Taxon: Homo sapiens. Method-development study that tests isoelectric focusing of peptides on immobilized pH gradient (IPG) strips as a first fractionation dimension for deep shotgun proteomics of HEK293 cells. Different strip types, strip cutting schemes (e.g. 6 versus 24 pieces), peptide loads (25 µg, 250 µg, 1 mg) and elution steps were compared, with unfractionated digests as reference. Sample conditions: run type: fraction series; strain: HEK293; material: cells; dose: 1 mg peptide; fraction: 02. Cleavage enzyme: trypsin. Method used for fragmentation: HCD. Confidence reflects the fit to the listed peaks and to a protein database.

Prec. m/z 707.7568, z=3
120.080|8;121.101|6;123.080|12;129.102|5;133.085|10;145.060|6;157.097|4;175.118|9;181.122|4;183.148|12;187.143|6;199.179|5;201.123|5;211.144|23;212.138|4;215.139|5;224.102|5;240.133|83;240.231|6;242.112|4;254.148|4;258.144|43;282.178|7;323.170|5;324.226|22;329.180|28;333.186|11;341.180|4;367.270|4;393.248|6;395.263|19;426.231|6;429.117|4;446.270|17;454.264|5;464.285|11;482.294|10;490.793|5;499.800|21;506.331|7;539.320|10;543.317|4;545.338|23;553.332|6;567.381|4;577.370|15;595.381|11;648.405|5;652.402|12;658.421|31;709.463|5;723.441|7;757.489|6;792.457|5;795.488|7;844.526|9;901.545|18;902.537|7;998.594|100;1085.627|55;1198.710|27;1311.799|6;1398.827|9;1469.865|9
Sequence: [Carbamyl]-TLAPLLASLLSPGSVLVLSAR
Match probability: 0.99
Competing matches: -
Formula: C96H169N25O28; Calculated mass: 2120.2569 Da; Share of listed intensity explained: 81%; Source protein: Sepiapterin reductase (SPR, P35270); Organism: Homo sapiens; Residues whose order the peaks leave open: S19-A20
Fragment ions:
120.080|8 "?";121.101|6 "?";123.080|12 "?";129.102|5 "?";133.085|10 "?";145.060|6 "b1";157.097|4 "?";175.118|9 "y1";181.122|4 "?";183.148|12 "internal-PL-CO";187.143|6 "?";199.179|5 "?";201.123|5 "internal-SL";211.144|23 "internal-PL";212.138|4 "?";215.139|5 "?";224.102|5 "internal-SPG-H2O";240.133|83 "b2-H2O";240.231|6 "?";242.112|4 "internal-SPG";254.148|4 "?";258.144|43 "b2";282.178|7 "internal-LAP";323.170|5 "?";324.226|22 "internal-PLL";329.180|28 "b3";333.186|11 "y3";341.180|4 "internal-PGSV";367.270|4 "?";393.248|6 "?";395.263|19 "internal-LAPL";426.231|6 "b4";429.117|4 "?";446.270|17 "y4";454.264|5 "internal-PGSVL";464.285|11 "?";482.294|10 "internal-PLLAS";490.793|5 "y10-H2O²⁺";499.800|21 "y10²⁺";506.331|7 "?";539.320|10 "b5";543.317|4 "y11²⁺";545.338|23 "y5";553.332|6 "internal-PGSVLV";567.381|4 "?";577.370|15 "?";595.381|11 "internal-PLLASL";648.405|5 "?";652.402|12 "b6";658.421|31 "y6";709.463|5 "?";723.441|7 "b7";757.489|6 "y7";792.457|5 "b8-H2O";795.488|7 "?";844.526|9 "y8";901.545|18 "y9";902.537|7 "?";998.594|100 "y10";1085.627|55 "y11";1198.710|27 "y12";1311.799|6 "y13";1398.827|9 "y14";1469.865|9 "y15"